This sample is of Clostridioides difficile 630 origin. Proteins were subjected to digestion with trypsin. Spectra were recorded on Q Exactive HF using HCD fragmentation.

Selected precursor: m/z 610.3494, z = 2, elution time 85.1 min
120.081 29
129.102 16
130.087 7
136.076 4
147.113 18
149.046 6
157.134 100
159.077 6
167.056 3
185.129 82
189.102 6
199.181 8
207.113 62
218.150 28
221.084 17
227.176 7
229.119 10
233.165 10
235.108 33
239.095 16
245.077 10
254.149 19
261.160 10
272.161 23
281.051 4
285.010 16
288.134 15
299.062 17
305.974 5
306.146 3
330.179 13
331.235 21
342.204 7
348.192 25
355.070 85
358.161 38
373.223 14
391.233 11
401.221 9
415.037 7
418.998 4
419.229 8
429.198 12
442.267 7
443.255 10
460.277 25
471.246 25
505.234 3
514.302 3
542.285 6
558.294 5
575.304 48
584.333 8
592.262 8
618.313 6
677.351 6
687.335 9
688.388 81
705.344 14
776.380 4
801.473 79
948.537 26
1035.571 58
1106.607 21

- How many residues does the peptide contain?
  11 residues in total.

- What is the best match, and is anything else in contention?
  LASFLIDEIAK (near certain, 99%)

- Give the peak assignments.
  120.08	immonium F
129.10	y1-H2O
130.09	y1-NH3
147.11	y1
157.13	a2
159.08	internal-AS
185.13	b2
199.18	internal-LI-CO
207.11	internal-SF-CO
218.15	y2
227.18	internal-LI
229.12	internal-ID
233.17	internal-FL-CO
235.11	internal-SF
245.08	internal-DE
254.15	b3-H2O
261.16	internal-FL
272.16	b3
288.13	internal-ASF-H2O
306.15	internal-ASF
330.18	internal-SFL-H2O
331.24	y3
342.20	internal-LID
348.19	internal-SFL
358.16	internal-IDE
391.23	a4
401.22	b4-H2O
419.23	b4
429.20	internal-DEIA
442.27	y4-H2O
443.26	y4-NH3
460.28	y4
471.25	internal-LIDE
514.30	b5-H2O
575.30	y5
688.39	y6
801.47	y7
948.54	y8
1035.57	y9
1106.61	y10

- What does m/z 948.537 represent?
  Identity of m/z 948.537: y8 - the last 8 residues (FLIDEIAK), charge 1+.

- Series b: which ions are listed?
  b2, b3 and b4.

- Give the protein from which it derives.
  Transcriptional regulator, Crp family (CD630_06290, Q189H6), residues 158 to 168.

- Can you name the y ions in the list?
  y1, y2, y3, y4, y5, y6, y7, y8, y9 and y10.